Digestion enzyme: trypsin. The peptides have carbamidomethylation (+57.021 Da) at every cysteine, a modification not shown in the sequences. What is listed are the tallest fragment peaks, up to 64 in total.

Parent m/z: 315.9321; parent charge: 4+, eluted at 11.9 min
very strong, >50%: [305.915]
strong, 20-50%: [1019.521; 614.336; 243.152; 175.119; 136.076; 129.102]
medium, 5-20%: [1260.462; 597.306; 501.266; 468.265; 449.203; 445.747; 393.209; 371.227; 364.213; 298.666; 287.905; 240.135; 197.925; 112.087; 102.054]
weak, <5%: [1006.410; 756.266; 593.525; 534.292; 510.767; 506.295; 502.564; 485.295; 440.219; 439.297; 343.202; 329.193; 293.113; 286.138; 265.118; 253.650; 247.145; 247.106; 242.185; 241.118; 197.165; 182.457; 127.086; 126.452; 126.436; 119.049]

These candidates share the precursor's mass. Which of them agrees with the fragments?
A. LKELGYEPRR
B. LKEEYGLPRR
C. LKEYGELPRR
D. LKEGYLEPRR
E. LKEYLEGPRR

Candidate E.

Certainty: 0.99
What each peak is:
102.054	imm. E
112.087	imm. R-NH3
136.076	imm. Y
175.119	y1
242.185	b2
243.152	y4^2
265.118	EY-CO internal
293.113	EY internal
298.666	y5-H2O^2
364.213	y6^2
371.227	b3
445.747	y7^2
468.265	y4-NH3
485.295	y4
501.266	y8-H2O^2
506.295	a4
534.292	b4
597.306	y5-NH3
614.336	y5
1019.521	y8